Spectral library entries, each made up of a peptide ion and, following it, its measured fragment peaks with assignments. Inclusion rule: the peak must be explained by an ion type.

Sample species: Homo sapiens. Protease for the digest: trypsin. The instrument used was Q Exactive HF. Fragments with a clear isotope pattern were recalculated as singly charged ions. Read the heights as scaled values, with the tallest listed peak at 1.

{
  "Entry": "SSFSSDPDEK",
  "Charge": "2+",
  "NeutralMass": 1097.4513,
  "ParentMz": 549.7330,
  "msms": [[147.076,0.24,"a(2)"],[147.112,0.08,"y(1)"],[157.060,0.09,"b(2)-H2O"],[175.071,0.21,"b(2)"],[207.113,0.17,"int(SF-CO)"],[213.086,0.15,"int(DP)"],[235.108,0.14,"int(SF)"],[258.145,0.28,"y(2)-H2O"],[276.157,0.34,"y(2)"],[304.128,0.14,"b(3)-H2O"],[342.128,0.10,"int(PDE)"],[391.183,0.06,"y(3)"],[470.223,0.08,"y(4)-H2O"],[488.235,1.00,"y(4)"],[690.292,0.29,"y(6)"],[777.328,0.49,"y(7)"],[924.399,0.14,"y(8)"]]
}
Estimated confidence: 99%

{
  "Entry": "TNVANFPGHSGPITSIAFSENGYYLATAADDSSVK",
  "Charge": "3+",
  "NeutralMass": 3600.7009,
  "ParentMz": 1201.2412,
  "msms": [[216.098,0.78,"b(2)"],[315.166,0.38,"b(3)"],[333.211,0.14,"y(3)"],[420.245,0.41,"y(4)"],[500.245,0.12,"b(5)"],[535.276,0.26,"y(5)"],[630.285,0.14,"b(6)-NH3"],[650.298,0.36,"y(6)"],[721.335,0.61,"y(7)"],[792.372,0.57,"y(8)"],[893.421,0.88,"y(9)"],[964.463,1.00,"y(10)"],[1025.476,0.11,"b(10)"],[1077.542,0.90,"y(11)"],[1240.607,0.85,"y(12)"],[1292.628,0.52,"b(13)"],[1460.691,0.25,"y(14)"],[1462.698,0.21,"b(15)-H2O"],[1480.704,0.16,"b(15)"],[1574.719,0.29,"y(15)"],[1664.817,0.26,"b(17)"],[1790.795,0.22,"y(17)"],[2008.906,0.12,"y(19)"]]
}
Estimated confidence: 99%